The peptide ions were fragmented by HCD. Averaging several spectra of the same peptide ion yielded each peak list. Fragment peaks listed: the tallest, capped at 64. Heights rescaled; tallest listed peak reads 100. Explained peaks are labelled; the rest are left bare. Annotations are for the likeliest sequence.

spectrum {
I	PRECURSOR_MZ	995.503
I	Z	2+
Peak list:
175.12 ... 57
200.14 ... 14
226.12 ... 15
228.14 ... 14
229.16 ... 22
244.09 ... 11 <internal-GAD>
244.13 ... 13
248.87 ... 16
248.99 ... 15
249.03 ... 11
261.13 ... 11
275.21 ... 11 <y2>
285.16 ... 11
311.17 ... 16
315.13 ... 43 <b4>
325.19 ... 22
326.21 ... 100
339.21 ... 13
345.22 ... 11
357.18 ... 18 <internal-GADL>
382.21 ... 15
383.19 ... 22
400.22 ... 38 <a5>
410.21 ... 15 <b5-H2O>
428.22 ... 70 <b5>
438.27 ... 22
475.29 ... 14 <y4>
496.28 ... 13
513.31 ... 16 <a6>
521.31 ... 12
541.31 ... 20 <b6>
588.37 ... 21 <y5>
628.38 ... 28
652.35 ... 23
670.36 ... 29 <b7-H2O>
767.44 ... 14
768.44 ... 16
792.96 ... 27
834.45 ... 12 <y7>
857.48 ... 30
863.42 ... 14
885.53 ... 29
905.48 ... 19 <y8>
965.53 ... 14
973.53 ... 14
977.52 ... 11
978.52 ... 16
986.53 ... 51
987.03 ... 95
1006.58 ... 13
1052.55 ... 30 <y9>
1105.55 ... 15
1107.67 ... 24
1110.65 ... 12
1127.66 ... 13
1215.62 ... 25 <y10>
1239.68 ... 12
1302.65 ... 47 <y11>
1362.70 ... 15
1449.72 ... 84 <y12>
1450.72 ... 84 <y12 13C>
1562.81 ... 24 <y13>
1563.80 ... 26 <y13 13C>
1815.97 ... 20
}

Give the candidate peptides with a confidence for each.
AGADLIFSYFAMDLAEKK
Assignment confidence: almost certain, 99%
Lower-ranked matches: none close

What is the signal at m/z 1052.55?
The peak at m/z 1052.55 is assigned to y9, which represents the last 9 residues (FAMDLAEKK), charge 1+.

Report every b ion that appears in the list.
b4, b5 and b6.

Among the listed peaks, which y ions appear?
y2, y4, y5, y7, y8, y9, y10, y11, y12 and y13.